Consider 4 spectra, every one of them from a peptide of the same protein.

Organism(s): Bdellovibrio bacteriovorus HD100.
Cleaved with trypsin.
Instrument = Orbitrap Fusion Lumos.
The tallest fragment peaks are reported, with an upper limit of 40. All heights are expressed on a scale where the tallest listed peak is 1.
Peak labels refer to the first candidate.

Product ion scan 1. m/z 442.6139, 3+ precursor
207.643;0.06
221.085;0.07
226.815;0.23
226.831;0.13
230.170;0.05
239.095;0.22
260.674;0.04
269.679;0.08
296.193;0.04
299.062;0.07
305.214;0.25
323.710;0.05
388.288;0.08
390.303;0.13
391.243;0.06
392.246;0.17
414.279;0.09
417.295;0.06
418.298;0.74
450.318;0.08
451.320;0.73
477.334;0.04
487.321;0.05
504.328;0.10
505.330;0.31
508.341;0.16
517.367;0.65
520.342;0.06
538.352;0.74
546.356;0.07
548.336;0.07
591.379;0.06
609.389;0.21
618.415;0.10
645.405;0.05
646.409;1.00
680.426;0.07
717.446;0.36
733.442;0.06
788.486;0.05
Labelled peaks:
mz,ion
646.41,b3
418.30,b1
538.35,y2
451.32,y1
517.37,b2
717.45,b4
305.21,intact tag
609.39,y3
390.30,a1
618.42,a3
269.68,y2++
680.43,y4
591.38,y3-H2O
520.34,y2-H2O
788.49,b5
296.19,y3-H2O++
260.67,y2-H2O++
Proposed sequence: [+304.2071]-LVEAASK[+304.2071] (prob. 99%)

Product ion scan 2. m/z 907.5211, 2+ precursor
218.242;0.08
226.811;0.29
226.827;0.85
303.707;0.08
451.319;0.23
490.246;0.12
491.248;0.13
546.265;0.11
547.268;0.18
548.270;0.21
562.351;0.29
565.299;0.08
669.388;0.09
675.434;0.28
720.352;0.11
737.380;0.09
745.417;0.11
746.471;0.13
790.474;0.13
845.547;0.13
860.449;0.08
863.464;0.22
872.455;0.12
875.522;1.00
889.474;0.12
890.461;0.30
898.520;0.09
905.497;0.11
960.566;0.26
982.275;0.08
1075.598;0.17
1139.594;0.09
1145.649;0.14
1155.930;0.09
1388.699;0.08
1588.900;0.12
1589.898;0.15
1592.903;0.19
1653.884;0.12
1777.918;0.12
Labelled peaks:
mz,ion
875.52,parent-CH4SO++
562.35,b3
675.43,b4
960.57,b7
451.32,y1
1075.60,y8-CH4SO
1145.65,b9
845.55,b6
790.47,y5-CH4SO
746.47,b5
905.50,y6-CH4SO
669.39,y3
1139.59,y8
898.52,parent-H2O++
Proposed sequence: [+304.2071]-GTVIAVDANAM[+15.9949]K[+304.2071] (prob. 99%)

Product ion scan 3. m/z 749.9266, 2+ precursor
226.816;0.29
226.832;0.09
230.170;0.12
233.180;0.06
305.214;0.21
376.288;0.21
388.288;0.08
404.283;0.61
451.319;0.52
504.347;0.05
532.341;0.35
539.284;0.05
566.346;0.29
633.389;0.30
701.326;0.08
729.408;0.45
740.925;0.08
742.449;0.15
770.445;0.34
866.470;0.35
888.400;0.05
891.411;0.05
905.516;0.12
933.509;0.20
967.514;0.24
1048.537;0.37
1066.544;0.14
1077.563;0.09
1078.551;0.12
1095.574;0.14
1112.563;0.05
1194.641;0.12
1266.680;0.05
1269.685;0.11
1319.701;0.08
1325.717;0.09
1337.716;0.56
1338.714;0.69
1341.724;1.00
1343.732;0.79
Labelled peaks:
mz,ion
404.28,b1
451.32,y1
729.41,y3
1048.54,b6
532.34,b2
866.47,y4
770.45,b4
633.39,b3
566.35,y2
967.51,y5
305.21,intact tag
376.29,a1
933.51,b5
742.45,a4
1095.57,y6
1078.55,y6-NH3
905.52,a5
1077.56,y6-H2O
740.93,parent-H2O++
539.28,y6-H2O++
504.35,a2
Proposed sequence: [+304.2071]-VQTHYDK[+304.2071] (prob. 99%)

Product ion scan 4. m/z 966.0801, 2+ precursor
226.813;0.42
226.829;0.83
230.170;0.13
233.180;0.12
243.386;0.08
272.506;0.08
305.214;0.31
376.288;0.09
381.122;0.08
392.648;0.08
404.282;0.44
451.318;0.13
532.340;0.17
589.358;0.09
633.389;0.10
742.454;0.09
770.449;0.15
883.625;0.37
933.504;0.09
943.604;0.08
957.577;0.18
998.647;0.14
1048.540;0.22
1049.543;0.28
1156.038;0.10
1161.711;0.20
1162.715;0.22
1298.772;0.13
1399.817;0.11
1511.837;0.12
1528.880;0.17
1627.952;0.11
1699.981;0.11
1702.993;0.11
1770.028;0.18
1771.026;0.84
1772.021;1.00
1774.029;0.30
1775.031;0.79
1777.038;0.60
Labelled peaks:
mz,ion
404.28,b1
883.63,y2
305.21,intact tag
1049.54,b6 isotope
1048.54,b6
1162.72,y4 isotope
1161.71,y4
957.58,parent-NH3++
532.34,b2
770.45,b4
998.65,y3
1298.77,y5
451.32,y1
1399.82,y6
633.39,b3
742.45,a4
376.29,a1
933.50,b5
Proposed sequence: [+304.2071]-VQTHYDK[+304.2071]K[+304.2071] (prob. 99%)

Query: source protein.
Large ribosomal subunit protein uL24 (rplX, Q6MPB7).

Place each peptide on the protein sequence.
GTVIAVDANAMK (23-34), VQTHYDK (42-48), VQTHYDKK (42-49), LVEAASK (66-72).

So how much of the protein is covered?
Sequence coverage: 27/86 residues, 31%.